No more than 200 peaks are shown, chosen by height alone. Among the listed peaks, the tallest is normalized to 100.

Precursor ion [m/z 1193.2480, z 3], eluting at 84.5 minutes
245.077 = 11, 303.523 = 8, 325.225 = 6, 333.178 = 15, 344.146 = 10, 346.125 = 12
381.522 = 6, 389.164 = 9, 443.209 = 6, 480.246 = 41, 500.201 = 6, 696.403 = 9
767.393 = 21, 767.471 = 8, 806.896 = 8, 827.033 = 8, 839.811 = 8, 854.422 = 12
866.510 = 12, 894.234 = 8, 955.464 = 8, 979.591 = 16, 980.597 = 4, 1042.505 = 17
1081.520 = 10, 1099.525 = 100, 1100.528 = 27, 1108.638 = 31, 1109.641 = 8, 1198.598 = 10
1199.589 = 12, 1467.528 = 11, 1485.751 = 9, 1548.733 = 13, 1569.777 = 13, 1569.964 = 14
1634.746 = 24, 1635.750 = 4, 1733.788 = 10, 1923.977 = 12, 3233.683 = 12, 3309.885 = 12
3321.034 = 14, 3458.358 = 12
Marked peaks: 333.178: y3; 480.246: y4; 767.393: y7; 854.422: y8; 955.464: y9; 1042.505: y10; 1099.525: y11; 1198.598: y12; 1634.746: y16; 696.403: b8; 866.510: b10; 979.591: b11; 1108.638: b12; 1081.520: y11-H2O; 245.077: internal ED; 344.146: internal DEV; 346.125: internal TED; 389.164: internal VSSD; 980.597: b11 isotope; 1100.528: y11 isotope; 1109.641: b12 isotope; 1635.750: y16 isotope
Match: AAASGPLKGILEYTEDEVVSSDFVGSTSSSIFDAK
Estimated confidence: fairly high, 90%
Calculated mass: 3576.7359 Da
Precursor error: -3.8 ppm
Matched intensity: 65%
Neutral mass: 3576.722 Da
Order not fixed by the main ion series: A1-K8, G9-I10, Y13-V19, S20-F23, S29-I31, D33-K35

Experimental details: The sample derives from Schistosoma mansoni. Conditions of this sample: material: esophageal fragment; time: adult, 45 days after mouse infection. The digest was prepared with trypsin.